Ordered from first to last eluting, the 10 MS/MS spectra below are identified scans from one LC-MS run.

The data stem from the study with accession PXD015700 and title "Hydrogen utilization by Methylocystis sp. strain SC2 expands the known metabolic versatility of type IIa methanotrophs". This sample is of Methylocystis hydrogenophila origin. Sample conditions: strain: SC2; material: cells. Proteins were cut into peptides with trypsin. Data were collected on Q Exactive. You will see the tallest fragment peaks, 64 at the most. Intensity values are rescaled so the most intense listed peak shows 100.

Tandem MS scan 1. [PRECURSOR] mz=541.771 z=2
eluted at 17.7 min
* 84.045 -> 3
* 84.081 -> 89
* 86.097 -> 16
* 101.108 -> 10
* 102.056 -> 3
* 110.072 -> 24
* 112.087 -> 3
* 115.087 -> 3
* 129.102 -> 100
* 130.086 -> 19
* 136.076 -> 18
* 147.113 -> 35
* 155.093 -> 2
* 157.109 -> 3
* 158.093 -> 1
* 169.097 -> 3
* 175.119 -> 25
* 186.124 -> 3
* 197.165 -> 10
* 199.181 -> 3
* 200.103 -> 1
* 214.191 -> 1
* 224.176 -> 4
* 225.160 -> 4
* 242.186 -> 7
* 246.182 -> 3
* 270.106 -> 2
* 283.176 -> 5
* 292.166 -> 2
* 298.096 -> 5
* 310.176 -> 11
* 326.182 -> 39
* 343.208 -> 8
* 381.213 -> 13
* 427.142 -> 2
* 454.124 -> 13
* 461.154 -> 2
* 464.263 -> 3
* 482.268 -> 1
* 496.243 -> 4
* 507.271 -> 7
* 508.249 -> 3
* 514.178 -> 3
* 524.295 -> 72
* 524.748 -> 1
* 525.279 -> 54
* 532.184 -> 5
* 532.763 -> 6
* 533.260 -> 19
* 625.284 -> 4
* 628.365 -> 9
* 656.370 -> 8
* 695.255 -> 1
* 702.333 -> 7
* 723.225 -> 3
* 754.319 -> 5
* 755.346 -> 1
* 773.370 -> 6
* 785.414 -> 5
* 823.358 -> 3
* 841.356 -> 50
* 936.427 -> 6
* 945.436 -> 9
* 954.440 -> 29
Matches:
  KLSEEDAYK, 0.99
Share of listed intensity explained: 57%
Peak assignments: immonium E-H2O at 84.045, immonium K-NH3 at 84.081, immonium L/I at 86.097, a_1+ at 101.108, immonium E at 102.056, y_1-H2O+ at 129.102, y_1-NH3+ at 130.086, immonium Y at 136.076, y_1+ at 147.113, a_2+ at 214.191, b_2-H2O+ at 224.176, b_2-NH3+ at 225.160, b_2+ at 242.186, y_2-H2O+ at 292.166, y_2+ at 310.176, y_3+ at 381.213, SEED internal at 461.154, y_4+ at 496.243, precursor-H2O++ at 532.763, precursor-NH3++ at 533.260, y_5+ at 625.284, b_6+ at 702.333, y_6+ at 754.319, b_7+ at 773.370, y_7+ at 841.356, b_8+ at 936.427, y_8+ at 954.440

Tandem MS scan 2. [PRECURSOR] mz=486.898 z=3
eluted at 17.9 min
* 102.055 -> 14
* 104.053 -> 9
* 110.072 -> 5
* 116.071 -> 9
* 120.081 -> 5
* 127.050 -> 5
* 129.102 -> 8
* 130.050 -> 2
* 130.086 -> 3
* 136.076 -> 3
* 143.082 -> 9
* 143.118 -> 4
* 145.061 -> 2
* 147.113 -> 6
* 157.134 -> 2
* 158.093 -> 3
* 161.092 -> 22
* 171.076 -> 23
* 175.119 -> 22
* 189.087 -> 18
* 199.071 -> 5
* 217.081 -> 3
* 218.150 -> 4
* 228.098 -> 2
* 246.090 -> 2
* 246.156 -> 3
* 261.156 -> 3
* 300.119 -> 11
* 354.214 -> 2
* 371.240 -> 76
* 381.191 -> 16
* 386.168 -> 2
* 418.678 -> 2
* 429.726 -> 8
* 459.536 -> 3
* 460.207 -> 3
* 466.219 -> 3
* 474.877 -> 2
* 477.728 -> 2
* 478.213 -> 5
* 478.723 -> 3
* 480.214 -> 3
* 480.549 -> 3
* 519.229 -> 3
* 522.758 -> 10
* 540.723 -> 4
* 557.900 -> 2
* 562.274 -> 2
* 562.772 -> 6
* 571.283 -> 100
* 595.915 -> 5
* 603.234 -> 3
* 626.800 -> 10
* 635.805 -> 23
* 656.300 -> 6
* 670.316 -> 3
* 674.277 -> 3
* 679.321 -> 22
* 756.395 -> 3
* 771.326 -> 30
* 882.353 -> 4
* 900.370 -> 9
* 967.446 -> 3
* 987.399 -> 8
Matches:
  TSEPADRTDDPVR, 0.99
Share of listed intensity explained: 69%
Peak assignments: immonium E at 102.055, y_1-NH3+ at 158.093, a_2+ at 161.092, b_2-H2O+ at 171.076, y_1+ at 175.119, b_2+ at 189.087, SE-H2O internal at 199.071, SE internal at 217.081, b_3-H2O+ at 300.119, y_3-NH3+ at 354.214, y_3+ at 371.240, y_10+++ at 381.191, y_7++ at 429.726, b_9-H2O++ at 478.213, y_8-NH3++ at 478.723, y_9++ at 522.758, y_10-H2O++ at 562.274, y_10-NH3++ at 562.772, y_10++ at 571.283, y_11-H2O++ at 626.800, y_11++ at 635.805, PADRTD internal at 656.300, y_12-H2O++ at 670.316, y_12++ at 679.321

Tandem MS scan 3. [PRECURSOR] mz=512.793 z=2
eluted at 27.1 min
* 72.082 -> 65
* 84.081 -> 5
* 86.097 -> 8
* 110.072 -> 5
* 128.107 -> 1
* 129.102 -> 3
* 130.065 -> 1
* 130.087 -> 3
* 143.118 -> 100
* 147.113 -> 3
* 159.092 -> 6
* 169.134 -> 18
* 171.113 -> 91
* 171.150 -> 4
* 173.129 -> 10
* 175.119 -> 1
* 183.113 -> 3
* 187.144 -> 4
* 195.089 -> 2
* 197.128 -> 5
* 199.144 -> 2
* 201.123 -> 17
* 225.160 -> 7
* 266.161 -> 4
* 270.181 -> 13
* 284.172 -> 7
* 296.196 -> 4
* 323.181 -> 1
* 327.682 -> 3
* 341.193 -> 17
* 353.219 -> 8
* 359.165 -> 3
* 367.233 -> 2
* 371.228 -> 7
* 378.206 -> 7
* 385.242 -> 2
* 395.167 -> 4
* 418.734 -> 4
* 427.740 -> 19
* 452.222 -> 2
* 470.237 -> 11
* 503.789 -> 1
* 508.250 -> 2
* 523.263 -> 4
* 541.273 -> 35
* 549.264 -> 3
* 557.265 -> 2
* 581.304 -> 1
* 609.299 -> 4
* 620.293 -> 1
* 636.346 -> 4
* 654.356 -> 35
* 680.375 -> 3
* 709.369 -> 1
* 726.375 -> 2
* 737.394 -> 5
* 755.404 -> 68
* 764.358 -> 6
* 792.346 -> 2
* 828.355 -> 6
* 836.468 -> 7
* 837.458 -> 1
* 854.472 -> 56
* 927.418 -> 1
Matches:
  AVVTLAEGHK, 0.99
Share of listed intensity explained: 88%
Peak assignments: immonium V at 72.082, immonium K-NH3 at 84.081, immonium L/I at 86.097, immonium H at 110.072, y_1-H2O+ at 129.102, y_1-NH3+ at 130.087, a_2+ at 143.118, y_1+ at 147.113, b_2+ at 171.113, VV-CO internal at 171.150, VT-CO internal at 173.129, VT-H2O internal at 183.113, GH internal at 195.089, VV internal at 199.144, VT internal at 201.123, y_2-H2O+ at 266.161, b_3+ at 270.181, y_2+ at 284.172, y_3-H2O+ at 323.181, y_6++ at 327.682, y_3+ at 341.193, b_4-H2O+ at 353.219, b_4+ at 371.228, y_7++ at 378.206, VTLA internal at 385.242, AEGH internal at 395.167, y_8-H2O++ at 418.734, y_8++ at 427.740, y_4-H2O+ at 452.222, y_4+ at 470.237, precursor-H2O++ at 503.789, y_5-H2O+ at 523.263, y_5+ at 541.273, y_6-H2O+ at 636.346, y_6+ at 654.356, y_7-H2O+ at 737.394, y_7+ at 755.404, y_8-H2O+ at 836.468, y_8+ at 854.472

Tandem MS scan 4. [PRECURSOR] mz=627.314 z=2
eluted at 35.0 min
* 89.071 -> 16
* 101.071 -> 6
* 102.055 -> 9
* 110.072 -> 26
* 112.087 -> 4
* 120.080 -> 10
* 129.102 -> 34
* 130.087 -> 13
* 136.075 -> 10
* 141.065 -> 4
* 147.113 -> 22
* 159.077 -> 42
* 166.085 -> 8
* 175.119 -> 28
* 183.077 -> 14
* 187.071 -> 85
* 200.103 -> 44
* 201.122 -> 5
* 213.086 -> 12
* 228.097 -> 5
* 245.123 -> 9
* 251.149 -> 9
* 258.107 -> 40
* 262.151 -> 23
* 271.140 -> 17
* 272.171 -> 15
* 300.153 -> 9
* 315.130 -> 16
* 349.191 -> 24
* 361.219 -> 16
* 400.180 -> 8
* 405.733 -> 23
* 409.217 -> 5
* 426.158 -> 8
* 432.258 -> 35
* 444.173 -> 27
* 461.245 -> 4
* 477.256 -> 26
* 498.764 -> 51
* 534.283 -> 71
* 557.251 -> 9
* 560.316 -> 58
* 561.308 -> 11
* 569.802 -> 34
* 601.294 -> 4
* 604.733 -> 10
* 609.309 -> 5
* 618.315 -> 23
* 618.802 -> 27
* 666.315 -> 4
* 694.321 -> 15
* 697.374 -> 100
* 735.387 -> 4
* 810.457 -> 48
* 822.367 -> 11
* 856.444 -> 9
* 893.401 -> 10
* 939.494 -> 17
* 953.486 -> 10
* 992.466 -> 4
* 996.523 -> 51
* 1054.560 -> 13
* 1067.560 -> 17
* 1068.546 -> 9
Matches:
  DAAGELHQAVSR, 0.99
Share of listed intensity explained: 76%
Peak assignments: immonium Q at 101.071, immonium E at 102.055, immonium H at 110.072, immonium R-NH3 at 112.087, a_2+ at 159.077, y_1+ at 175.119, b_2+ at 187.071, QA internal at 200.103, y_2-NH3+ at 245.123, LH internal at 251.149, b_3+ at 258.107, y_2+ at 262.151, GEL internal at 300.153, b_4+ at 315.130, y_6++ at 349.191, y_3+ at 361.219, y_7++ at 405.733, b_5-H2O+ at 426.158, y_4+ at 432.258, b_5+ at 444.173, y_8-H2O++ at 461.245, y_9++ at 498.764, y_10++ at 534.283, b_6+ at 557.251, y_5+ at 560.316, y_11++ at 569.802, precursor-H2O++ at 618.315, precursor-NH3++ at 618.802, b_7+ at 694.321, y_6+ at 697.374, y_7+ at 810.457, b_8+ at 822.367, y_8+ at 939.494, y_9+ at 996.523, y_10+ at 1067.560

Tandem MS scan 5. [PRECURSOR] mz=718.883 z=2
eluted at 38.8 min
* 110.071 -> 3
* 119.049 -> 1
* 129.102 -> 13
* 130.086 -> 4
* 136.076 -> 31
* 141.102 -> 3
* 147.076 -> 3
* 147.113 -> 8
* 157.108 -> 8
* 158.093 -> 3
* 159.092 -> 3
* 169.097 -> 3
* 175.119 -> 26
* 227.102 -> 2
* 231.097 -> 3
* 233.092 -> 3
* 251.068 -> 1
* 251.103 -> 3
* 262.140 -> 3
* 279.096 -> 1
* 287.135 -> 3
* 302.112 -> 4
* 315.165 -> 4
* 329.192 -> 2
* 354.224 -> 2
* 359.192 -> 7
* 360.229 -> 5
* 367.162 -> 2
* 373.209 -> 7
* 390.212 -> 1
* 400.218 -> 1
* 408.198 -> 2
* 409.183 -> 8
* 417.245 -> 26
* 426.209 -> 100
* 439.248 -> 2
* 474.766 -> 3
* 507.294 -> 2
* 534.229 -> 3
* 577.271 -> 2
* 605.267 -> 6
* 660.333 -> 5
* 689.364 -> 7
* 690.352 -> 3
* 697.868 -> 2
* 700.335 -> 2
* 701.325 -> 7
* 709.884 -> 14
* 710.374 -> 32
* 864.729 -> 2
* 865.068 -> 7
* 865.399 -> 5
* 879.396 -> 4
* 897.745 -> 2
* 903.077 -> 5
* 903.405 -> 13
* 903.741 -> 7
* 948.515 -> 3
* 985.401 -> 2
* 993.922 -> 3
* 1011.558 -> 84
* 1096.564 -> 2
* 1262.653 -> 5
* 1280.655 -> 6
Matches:
  RPGDPAAIVAANER, 0.90
Share of listed intensity explained: 56%
Peak assignments: PA-CO internal at 141.102, y_1-H2O+ at 157.108, y_1-NH3+ at 158.093, PA internal at 169.097, y_1+ at 175.119, y_2-NH3+ at 287.135, PGDP internal at 367.162, b_4-H2O+ at 408.198, b_4-NH3+ at 409.183, b_4+ at 426.209, b_9++ at 439.248, b_10++ at 474.766, b_6-NH3+ at 577.271, precursor-H2O++ at 709.884, precursor-NH3++ at 710.374, y_10+ at 1011.558, b_13+ at 1262.653, y_13+ at 1280.655

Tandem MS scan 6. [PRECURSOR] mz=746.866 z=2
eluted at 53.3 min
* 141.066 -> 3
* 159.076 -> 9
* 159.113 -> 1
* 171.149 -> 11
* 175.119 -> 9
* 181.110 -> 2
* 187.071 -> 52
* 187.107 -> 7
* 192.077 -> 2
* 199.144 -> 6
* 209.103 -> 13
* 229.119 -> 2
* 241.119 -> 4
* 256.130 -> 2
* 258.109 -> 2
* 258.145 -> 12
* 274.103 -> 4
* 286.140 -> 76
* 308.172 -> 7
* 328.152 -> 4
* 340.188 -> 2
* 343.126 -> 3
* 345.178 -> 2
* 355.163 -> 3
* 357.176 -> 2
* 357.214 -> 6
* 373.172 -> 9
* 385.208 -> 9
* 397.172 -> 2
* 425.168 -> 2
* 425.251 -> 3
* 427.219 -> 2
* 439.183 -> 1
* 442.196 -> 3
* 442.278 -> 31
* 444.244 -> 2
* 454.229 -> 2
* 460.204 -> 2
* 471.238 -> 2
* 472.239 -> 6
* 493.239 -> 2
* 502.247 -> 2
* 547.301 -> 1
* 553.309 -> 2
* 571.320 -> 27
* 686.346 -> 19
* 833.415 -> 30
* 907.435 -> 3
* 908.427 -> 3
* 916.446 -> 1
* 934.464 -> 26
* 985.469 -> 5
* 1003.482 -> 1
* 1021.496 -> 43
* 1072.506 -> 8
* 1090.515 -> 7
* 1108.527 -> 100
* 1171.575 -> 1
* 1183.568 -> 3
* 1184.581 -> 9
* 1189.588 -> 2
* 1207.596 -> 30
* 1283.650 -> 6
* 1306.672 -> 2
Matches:
  GEVVSSTFDEPAVR, 0.99
Share of listed intensity explained: 82%
Peak assignments: a_2+ at 159.076, VS-CO internal at 159.113, VV-CO internal at 171.149, y_1+ at 175.119, b_2+ at 187.071, VS internal at 187.107, VV internal at 199.144, EV internal at 229.119, a_3+ at 258.145, b_3+ at 286.140, a_4+ at 357.214, b_4+ at 385.208, y_4-NH3+ at 425.251, y_4+ at 442.278, a_5+ at 444.244, b_5-H2O+ at 454.229, b_5+ at 472.239, y_9-H2O++ at 502.247, y_5-H2O+ at 553.309, y_5+ at 571.320, y_6+ at 686.346, y_7+ at 833.415, y_8-H2O+ at 916.446, y_8+ at 934.464, y_9-H2O+ at 1003.482, y_9+ at 1021.496, y_10-H2O+ at 1090.515, y_10+ at 1108.527, y_11-H2O+ at 1189.588, y_11+ at 1207.596, y_12+ at 1306.672

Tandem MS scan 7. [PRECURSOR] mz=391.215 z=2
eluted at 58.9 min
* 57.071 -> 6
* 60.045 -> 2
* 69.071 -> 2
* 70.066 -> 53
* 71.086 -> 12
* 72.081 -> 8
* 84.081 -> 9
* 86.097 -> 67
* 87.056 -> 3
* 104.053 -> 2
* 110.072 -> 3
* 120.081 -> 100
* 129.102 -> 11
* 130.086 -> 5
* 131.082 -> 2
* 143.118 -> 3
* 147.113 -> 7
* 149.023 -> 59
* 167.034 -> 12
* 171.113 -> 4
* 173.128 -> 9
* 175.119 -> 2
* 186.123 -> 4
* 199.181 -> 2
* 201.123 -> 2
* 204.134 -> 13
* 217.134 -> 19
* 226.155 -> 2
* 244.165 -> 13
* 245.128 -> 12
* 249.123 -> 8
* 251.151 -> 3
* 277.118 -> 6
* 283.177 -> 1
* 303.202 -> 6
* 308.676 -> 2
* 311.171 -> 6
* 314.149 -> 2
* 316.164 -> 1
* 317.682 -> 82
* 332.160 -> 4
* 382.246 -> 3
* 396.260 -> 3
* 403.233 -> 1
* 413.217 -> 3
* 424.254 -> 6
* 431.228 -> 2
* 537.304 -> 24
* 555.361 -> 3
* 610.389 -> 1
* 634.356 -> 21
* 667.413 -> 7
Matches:
  FPFSVGK, 0.95
Share of listed intensity explained: 60%
Peak assignments: immonium S at 60.045, immonium P at 70.066, immonium V at 72.081, immonium K-NH3 at 84.081, immonium F at 120.081, y_1-H2O+ at 129.102, y_1-NH3+ at 130.086, y_1+ at 147.113, y_2-H2O+ at 186.123, y_2+ at 204.134, a_2+ at 217.134, b_2+ at 245.128, y_3+ at 303.202, y_6-H2O++ at 308.676, PFS-H2O internal at 314.149, y_6++ at 317.682, PFS internal at 332.160, PFSV internal at 431.228, y_5+ at 537.304, y_6+ at 634.356

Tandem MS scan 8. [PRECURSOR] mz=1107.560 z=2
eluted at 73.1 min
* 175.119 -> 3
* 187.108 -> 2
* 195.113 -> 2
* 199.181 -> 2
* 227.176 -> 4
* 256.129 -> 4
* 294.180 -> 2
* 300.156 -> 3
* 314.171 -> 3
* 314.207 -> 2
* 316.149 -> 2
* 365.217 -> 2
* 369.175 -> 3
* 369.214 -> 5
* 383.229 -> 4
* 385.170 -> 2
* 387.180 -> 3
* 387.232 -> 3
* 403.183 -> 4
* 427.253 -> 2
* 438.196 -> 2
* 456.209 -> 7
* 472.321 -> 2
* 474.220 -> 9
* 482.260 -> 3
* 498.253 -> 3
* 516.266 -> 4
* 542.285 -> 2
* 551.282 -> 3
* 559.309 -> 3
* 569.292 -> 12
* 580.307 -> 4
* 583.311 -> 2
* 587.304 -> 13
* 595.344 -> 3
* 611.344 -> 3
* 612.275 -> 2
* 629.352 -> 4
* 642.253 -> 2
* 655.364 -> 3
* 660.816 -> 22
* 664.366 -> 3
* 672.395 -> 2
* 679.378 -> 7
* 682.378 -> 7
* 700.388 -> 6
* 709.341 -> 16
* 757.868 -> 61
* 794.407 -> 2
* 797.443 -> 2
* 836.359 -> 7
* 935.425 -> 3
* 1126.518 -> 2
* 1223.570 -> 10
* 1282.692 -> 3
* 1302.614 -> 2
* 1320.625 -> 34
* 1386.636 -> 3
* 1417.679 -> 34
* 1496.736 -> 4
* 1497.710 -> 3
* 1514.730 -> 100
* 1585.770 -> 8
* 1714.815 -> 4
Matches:
  ILSSVEAPPPPGGSMDVGQTFK, 0.99
Share of listed intensity explained: 74%
Peak assignments: SV internal at 187.108, PP internal at 195.113, a_2+ at 199.181, b_2+ at 227.176, y_2+ at 294.180, VEA internal at 300.156, b_3+ at 314.207, SVE internal at 316.149, b_4-H2O+ at 383.229, SSVE internal at 403.183, y_5+ at 580.307, b_6-H2O+ at 611.344, b_6+ at 629.352, y_13++ at 660.816, a_7+ at 672.395, y_6+ at 679.378, b_7-H2O+ at 682.378, b_7+ at 700.388, y_14++ at 709.341, y_15++ at 757.868, y_7+ at 794.407, b_8+ at 797.443, y_11+ at 1126.518, y_12+ at 1223.570, y_13-H2O+ at 1302.614, y_13+ at 1320.625, y_14+ at 1417.679, y_15-NH3+ at 1497.710, y_15+ at 1514.730, y_16+ at 1585.770, y_17+ at 1714.815

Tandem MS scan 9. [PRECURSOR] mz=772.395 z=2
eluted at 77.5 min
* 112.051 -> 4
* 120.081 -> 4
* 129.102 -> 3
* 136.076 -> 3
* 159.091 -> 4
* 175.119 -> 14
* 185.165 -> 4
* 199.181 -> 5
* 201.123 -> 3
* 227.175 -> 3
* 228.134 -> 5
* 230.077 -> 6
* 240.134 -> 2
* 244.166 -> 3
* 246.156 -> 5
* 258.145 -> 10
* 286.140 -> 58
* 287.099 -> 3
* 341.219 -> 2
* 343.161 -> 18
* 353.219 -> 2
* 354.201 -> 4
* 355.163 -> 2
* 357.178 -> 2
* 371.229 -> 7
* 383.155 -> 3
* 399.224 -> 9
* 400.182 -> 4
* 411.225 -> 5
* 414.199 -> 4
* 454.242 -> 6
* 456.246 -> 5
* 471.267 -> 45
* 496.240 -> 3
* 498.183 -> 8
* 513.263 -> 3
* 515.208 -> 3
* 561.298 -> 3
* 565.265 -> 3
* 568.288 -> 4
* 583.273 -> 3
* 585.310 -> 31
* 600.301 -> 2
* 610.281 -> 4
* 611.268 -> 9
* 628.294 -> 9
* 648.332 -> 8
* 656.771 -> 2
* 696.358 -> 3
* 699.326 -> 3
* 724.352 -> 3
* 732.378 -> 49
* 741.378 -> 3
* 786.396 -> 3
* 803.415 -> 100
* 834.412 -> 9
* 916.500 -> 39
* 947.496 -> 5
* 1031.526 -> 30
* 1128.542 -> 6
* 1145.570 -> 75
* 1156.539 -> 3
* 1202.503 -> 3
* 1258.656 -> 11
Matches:
  GDIINDLAFNPQAR, 0.99
Share of listed intensity explained: 85%
Peak assignments: immonium F at 120.081, y_1+ at 175.119, II-CO internal at 199.181, II internal at 227.175, IN internal at 228.134, ND internal at 230.077, y_2+ at 246.156, a_3+ at 258.145, b_3+ at 286.140, IIN internal at 341.219, IND internal at 343.161, a_4+ at 371.229, b_4+ at 399.224, NDLA internal at 414.199, y_4-NH3+ at 454.242, DIIN internal at 456.246, y_4+ at 471.267, b_5-NH3+ at 496.240, b_5+ at 513.263, y_5-NH3+ at 568.288, y_5+ at 585.310, a_6+ at 600.301, b_6-H2O+ at 610.281, b_6-NH3+ at 611.268, b_6+ at 628.294, b_7-NH3+ at 724.352, y_6+ at 732.378, b_7+ at 741.378, y_7-NH3+ at 786.396, y_7+ at 803.415, y_8+ at 916.500, y_9+ at 1031.526, y_10-NH3+ at 1128.542, y_10+ at 1145.570, y_11+ at 1258.656

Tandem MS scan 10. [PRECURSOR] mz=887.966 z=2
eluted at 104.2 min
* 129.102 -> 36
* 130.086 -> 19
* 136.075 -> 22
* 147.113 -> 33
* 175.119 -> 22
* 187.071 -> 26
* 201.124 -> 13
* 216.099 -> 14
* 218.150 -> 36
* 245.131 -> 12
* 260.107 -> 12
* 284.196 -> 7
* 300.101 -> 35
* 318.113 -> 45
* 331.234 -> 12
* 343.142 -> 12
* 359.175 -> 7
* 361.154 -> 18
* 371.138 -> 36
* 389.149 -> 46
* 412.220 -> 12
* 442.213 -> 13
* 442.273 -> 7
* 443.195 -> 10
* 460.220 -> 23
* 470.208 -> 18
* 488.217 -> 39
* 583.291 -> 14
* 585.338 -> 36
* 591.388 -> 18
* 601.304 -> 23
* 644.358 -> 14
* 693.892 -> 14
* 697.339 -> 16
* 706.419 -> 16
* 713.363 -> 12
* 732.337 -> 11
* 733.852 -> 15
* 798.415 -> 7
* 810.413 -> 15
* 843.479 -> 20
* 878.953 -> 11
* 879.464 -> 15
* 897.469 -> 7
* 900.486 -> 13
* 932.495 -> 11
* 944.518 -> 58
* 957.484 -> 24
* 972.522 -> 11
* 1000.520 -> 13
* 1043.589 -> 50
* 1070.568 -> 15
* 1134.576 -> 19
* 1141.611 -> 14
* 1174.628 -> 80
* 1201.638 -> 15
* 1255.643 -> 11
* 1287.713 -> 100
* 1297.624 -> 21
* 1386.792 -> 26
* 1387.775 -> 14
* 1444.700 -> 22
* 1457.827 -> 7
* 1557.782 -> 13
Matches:
  EGMAVLMVTHDLFLAK, 0.99
Share of listed intensity explained: 72%
Peak assignments: y_1-H2O+ at 129.102, y_1-NH3+ at 130.086, y_1+ at 147.113, b_2+ at 187.071, y_2-NH3+ at 201.124, y_2+ at 218.150, LM internal at 245.131, GMA internal at 260.107, AVL internal at 284.196, b_3-H2O+ at 300.101, b_3+ at 318.113, y_3+ at 331.234, GMAV internal at 359.175, a_4+ at 361.154, b_4-H2O+ at 371.138, b_4+ at 389.149, a_5+ at 460.220, b_5-H2O+ at 470.208, b_5+ at 488.217, b_6-H2O+ at 583.291, y_5+ at 591.388, b_6+ at 601.304, y_11++ at 644.358, y_12++ at 693.892, y_6+ at 706.419, b_7+ at 732.337, y_7+ at 843.479, precursor-H2O++ at 878.953, y_8+ at 944.518, y_9+ at 1043.589, y_10+ at 1174.628, y_11+ at 1287.713, b_12+ at 1297.624, y_12+ at 1386.792, b_13+ at 1444.700, y_13+ at 1457.827, b_14+ at 1557.782